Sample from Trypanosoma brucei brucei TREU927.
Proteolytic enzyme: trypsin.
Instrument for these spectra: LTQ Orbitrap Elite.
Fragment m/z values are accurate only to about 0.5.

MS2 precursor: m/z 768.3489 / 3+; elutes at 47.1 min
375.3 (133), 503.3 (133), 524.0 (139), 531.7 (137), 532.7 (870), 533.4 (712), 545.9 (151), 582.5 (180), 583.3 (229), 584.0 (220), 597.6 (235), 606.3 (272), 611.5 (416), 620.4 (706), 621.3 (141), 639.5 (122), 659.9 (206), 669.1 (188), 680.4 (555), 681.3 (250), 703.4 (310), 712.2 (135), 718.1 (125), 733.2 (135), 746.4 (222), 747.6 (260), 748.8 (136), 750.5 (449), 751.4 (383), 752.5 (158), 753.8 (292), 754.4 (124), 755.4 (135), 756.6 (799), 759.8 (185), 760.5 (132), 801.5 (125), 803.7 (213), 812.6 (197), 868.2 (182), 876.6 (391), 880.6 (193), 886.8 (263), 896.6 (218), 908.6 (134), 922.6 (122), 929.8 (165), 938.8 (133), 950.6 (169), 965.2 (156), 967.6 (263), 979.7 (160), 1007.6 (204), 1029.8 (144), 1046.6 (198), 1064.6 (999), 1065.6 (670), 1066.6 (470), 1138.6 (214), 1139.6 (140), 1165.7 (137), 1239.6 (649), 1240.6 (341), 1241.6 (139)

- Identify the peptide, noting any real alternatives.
  AYERDEWGMTPSLSFSAEAR, 99%

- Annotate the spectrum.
  375.3 (y3), 503.3 (b4-NH3), 532.7 (y10^2), 533.4 (y5), 583.3 (y11^2), 611.5 (b10-H2O^2), 620.4 (b10^2), 659.9 (b11-H2O^2), 669.1 (b11^2 or y13-NH3^2), 680.4 (y6), 681.3 (y6 M+1), 703.4 (b12-H2O^2), 746.4 (b6-H2O), 812.6 (b14^2), 880.6 (y8), 929.8 (b16^2), 950.6 (b7 or y9-NH3), 965.2 (b17^2), 967.6 (y9), 1007.6 (b8), 1029.8 (b18^2), 1064.6 (y10), 1065.6 (y10 M+1), 1138.6 (b9), 1139.6 (b9 M+1), 1165.7 (y11), 1239.6 (b10), 1240.6 (b10 M+1)

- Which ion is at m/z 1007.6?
  Ion: b8. m/z: 1007.6. Corresponds to the first 8 residues (AYERDEWG), charge 1+.